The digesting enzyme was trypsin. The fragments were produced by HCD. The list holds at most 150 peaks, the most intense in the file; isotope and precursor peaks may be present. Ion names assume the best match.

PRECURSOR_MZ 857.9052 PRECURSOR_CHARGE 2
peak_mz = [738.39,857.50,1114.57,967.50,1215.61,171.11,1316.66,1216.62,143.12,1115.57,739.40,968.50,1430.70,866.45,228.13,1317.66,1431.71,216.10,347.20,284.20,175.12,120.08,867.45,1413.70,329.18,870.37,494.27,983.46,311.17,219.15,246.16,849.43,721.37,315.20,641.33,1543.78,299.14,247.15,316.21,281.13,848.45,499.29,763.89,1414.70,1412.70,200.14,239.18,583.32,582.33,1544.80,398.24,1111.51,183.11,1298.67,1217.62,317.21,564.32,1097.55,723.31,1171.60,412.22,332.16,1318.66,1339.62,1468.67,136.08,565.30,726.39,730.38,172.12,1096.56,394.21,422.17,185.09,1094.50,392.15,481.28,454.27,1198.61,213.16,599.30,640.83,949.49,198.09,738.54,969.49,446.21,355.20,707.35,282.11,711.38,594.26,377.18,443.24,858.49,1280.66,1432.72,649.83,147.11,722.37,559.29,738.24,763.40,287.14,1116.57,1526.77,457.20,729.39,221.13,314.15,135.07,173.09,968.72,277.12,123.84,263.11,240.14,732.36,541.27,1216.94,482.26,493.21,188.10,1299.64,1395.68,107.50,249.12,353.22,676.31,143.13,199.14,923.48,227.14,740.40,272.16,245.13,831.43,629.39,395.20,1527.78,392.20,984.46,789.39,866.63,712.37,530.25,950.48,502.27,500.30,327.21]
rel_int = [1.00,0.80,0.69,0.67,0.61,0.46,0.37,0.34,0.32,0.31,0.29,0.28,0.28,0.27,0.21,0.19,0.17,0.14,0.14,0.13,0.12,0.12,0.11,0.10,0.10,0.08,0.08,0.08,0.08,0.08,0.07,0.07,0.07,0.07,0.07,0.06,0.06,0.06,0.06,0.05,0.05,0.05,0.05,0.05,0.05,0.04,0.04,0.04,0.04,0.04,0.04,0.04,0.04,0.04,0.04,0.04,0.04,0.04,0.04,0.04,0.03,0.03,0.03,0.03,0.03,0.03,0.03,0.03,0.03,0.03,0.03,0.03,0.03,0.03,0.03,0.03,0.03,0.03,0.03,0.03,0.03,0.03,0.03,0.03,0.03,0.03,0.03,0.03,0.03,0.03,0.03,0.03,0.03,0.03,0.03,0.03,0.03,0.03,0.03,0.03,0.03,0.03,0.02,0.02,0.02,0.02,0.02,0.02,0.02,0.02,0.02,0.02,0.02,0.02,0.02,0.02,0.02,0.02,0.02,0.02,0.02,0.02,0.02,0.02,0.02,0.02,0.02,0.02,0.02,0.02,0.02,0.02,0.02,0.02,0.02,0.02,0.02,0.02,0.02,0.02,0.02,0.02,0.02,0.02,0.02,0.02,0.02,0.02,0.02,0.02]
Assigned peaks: 120.08 (Imm-F), 147.11 (y1), 219.15 (a2), 247.15 (b2), 422.17 (y3), 493.21 (y4), 594.26 (y5), 723.31 (y6), 732.36 (b6), 870.37 (y7), 983.46 (y8), 984.46 (y8 isotope), 1094.50 (y9-NH3), 1111.51 (y9), 1339.62 (y11), 1468.67 (y12)
Candidate: VFEDLQLFETAC[Carbamidomethyl]DK
Reliability: high
Not ruled out: none found
Modifications: carbamidomethylation on C12 | Chemical formula: C76H115N17O26S | Calculated mass: 1713.7920 Da | Intensity explained: 6% | Backbone bonds with an ion: 10 of 13 | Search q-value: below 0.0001 | Neutral mass: 1713.796 Da | Order not shown by the fragments: V1-F2, D4-L5, C12-D13